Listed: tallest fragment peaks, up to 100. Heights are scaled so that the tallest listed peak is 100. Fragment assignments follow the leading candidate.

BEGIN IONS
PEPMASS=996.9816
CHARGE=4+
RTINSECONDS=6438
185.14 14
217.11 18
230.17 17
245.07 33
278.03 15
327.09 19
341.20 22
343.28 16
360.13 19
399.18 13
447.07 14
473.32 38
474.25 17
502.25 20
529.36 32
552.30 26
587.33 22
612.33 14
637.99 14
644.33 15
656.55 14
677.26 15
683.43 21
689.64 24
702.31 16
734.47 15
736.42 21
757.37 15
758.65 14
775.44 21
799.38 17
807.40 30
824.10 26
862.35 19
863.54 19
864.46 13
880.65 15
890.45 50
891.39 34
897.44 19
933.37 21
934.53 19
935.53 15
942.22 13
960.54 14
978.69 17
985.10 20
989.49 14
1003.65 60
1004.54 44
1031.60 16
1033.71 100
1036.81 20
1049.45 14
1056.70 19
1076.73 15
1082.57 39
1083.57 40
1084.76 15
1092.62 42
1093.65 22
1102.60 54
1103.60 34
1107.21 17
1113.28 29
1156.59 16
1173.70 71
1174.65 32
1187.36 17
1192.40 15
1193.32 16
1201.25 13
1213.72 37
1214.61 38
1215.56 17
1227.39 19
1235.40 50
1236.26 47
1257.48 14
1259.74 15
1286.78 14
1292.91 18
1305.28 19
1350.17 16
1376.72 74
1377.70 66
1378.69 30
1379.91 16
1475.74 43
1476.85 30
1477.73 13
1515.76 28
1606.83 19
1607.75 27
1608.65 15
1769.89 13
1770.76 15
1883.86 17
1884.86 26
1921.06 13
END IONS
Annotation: y3+ +HGK (341.20); y5+ +ST (529.36); y6+ +D (644.33); y7+ +Y (807.40); y8+ +Q (935.53); y9+ +F (1082.57); y10+ +M (1213.72); y11+ +Y (1376.72); y12+ +V (1475.74); y13+ +M (1606.83); y14+ +Y (1769.89); y15+ +N (1883.86); y17++ +DL (1056.70); y18++ +I (1113.28); y20++ +PF (1235.40); y20+++ (824.10); y21++ +D (1292.91); b8+ (775.44); b9+ +D (890.45); b10+ +I (1003.65); b10++ (502.25); b11+ +V (1102.60); b12+ +A (1173.70); b12++ (587.33); b13+ +I (1286.78); b15+ +ND (1515.76); b15++ (758.65); b17++ +PF (880.65); b5-H2O+ (473.32); b9+ M+1 (891.39); b10+ M+1 (1004.54); b11+ M+1 (1103.60); b12+ M+1 (1174.65); y11+ M+1 (1377.70); y12+ M+1 (1476.85); y14+ M+1 (1770.76)
Shortlist: {"AAFNSGKVDIVAINDPFIDLNYMVYMFQYDSTHGK at M+1": 0.55, "AAFNSGKVDIVAINDPFIDLN[Deamidated]YMVYMFQYDSTHGK": 0.15, "AAFNSGKVDIVAINDPFIDLNYMVYMFQ[Deamidated]YDSTHGK": 0.05}
Neutral mass: 3983.897 Da (M+1 peak)

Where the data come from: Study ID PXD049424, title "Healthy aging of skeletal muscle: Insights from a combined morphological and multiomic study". The sample material stems from Homo sapiens. The sample: material: skeletal muscle biopsy; clinical group: healthy (no neuromuscular disorder); extract: whole tissue protein lysate, tryptic digest. Digestion: trypsin. Mass spectrometer Orbitrap Fusion Lumos, fragmentation HCD. Fragment masses are of low resolution, good to about 0.5 m/z.